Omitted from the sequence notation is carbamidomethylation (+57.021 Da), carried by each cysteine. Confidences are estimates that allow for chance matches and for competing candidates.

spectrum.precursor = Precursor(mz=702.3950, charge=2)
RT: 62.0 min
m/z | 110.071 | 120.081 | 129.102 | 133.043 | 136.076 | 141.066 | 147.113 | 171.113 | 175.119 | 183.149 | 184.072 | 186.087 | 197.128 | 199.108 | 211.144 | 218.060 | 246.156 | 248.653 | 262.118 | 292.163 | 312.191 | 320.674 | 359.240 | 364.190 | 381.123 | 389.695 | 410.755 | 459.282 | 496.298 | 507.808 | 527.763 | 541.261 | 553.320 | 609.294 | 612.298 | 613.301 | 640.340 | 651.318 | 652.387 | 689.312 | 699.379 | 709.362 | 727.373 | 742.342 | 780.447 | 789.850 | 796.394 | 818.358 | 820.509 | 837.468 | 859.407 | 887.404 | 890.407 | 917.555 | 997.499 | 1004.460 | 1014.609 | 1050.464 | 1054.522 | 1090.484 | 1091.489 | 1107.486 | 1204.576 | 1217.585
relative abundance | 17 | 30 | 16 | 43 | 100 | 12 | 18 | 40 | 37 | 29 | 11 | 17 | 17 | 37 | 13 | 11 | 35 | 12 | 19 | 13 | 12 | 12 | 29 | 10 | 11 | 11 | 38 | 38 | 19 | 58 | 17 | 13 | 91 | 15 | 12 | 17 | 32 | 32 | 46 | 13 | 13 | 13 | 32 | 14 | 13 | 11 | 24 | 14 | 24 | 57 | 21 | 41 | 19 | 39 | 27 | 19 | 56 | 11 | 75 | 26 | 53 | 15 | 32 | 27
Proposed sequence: FNQPPPPVPAAIR (99%)
Elemental formula: C66H102N18O16
Precursor error: +2.4 ppm
Share of listed intensity explained: 22%
Source protein: Endoplasmic reticulum ca-transporting P-type atpase (A0A0F7SXL9)
Position in protein: 881-893
Measured neutral mass: 1402.775 Da
Peak annotations:
- Imm-F, 120.081
- y1, 175.119
- b2, 262.118
- internal PPP, 292.163
- y3, 359.240
- y8++, 410.755
- y9++, 459.282
- y10++, 507.808
- y8, 820.509
- y9, 917.555
- y10, 1014.609

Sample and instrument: The sample material stems from Phaffia rhodozyma. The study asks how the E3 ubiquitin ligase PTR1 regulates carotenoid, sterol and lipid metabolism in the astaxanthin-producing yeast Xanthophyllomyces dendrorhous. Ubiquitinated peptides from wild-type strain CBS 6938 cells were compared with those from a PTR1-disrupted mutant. Conditions of this sample: strain: CBS 6938; material: cells; time: 12 h culture; extract: K-ε-GG ubiquitin remnant peptide enrichment. The digestion used trypsin. For these measurements the instrument was Q Exactive HF-X and fragmentation was done by HCD.